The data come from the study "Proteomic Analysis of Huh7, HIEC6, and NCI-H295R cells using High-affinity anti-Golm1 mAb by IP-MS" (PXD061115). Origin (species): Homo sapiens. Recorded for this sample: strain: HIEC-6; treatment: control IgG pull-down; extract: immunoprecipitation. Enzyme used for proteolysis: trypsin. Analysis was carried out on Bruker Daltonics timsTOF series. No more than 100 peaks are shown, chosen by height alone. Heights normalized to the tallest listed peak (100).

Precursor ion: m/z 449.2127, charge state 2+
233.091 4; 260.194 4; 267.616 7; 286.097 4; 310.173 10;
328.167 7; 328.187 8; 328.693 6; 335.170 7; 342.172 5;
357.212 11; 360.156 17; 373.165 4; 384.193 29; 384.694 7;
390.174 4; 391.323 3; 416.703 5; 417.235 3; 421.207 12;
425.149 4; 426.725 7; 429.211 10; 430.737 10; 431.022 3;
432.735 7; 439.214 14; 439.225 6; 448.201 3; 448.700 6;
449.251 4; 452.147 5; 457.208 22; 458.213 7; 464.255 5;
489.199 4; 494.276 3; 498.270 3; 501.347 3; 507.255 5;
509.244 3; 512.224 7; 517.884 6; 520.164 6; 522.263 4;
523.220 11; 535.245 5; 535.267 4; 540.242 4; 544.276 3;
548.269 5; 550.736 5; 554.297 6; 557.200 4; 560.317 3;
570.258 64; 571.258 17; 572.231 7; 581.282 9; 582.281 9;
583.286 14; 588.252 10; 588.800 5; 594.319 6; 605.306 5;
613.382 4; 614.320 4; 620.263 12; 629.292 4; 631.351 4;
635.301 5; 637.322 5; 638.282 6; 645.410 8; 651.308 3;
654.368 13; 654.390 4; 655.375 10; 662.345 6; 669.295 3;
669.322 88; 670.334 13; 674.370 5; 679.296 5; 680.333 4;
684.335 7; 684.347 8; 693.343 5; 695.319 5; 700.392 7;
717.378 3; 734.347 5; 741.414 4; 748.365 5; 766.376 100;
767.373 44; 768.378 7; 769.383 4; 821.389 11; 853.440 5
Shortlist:
1) MPVMEYK, probability 0.98
PTMs: none; Precursor mass error: -3.1 ppm; Explained intensity: 48%; Cleavages seen: 5 of 6; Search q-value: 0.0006; Protein: Signal-induced proliferation-associated 1-like protein 1 (SIPA1L1, O43166); Position in protein: 1043-1049; Species: Homo sapiens; Measured neutral mass: 896.411 Da; Order not shown by the fragments: Y6-K7
Fragment annotation: 310.173 (y2), 439.214 (y3), 570.258 (y4), 669.322 (y5), 335.170 (y5²⁺), 766.376 (y6), 328.167 (b3), 588.252 (b5), 421.207 (y3-H2O), 651.308 (y5-H2O), 748.365 (y6-H2O), 360.156 (int(VME)), 457.208 (int(PVME)), 523.220 (int(VMEY)), 458.213 (int(PVME) iso1), 571.258 (y4 iso1), 767.373 (y6 iso1), 768.378 (y6 iso2), 769.383 (y6 iso3)